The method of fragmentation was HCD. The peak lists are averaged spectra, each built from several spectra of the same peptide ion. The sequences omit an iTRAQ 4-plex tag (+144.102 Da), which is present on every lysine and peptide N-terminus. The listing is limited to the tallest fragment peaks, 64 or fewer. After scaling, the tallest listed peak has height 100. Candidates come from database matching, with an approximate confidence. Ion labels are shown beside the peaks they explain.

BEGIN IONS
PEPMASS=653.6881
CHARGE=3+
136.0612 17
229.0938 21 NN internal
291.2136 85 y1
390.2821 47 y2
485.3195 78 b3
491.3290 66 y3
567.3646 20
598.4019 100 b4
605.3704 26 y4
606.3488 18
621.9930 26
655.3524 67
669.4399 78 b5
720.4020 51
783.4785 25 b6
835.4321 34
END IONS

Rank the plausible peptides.
LLNIANNNNDNNTVK
Confidence in the match: very strong

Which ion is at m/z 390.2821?
The peak at m/z 390.2821 is the ion y2, which here means the last 2 residues (VK), charge 1+.